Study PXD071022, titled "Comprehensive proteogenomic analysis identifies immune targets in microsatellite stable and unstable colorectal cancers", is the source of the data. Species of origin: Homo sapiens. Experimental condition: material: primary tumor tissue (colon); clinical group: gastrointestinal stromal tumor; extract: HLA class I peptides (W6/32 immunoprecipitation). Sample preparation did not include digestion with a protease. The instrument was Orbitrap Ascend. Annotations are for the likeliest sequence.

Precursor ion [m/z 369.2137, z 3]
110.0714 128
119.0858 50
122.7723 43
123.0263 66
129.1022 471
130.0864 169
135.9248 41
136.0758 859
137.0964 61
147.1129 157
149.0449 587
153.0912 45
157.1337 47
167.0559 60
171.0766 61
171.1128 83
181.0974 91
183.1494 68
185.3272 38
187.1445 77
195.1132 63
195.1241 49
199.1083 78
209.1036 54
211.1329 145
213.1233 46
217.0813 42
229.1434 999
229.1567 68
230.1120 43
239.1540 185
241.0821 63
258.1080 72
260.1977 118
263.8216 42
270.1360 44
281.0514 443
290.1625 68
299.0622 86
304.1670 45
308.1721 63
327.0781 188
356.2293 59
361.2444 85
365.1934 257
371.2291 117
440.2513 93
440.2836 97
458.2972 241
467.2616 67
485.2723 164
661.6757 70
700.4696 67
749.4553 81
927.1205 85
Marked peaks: 147.11 is y1 +K | 260.20 is y2 +L | 361.24 is y3 +T | 458.30 is y4 +P | 356.23 is b3 +KVQ | 485.27 is b4 +E | 129.10 is y1-H2O | 130.09 is y1-NH3 | 440.28 is y4-H2O | 467.26 is b4-H2O | 136.08 is imm Y
Likeliest peptide: KVQEYPTLK - 99%
PTMs: none; Elemental formula: C51H84N12O15; Monoisotopic mass: 1104.6179 Da; Mass error: +1.2 ppm; Bonds covered: 6 of 8; Order not shown by the fragments: K1-Q3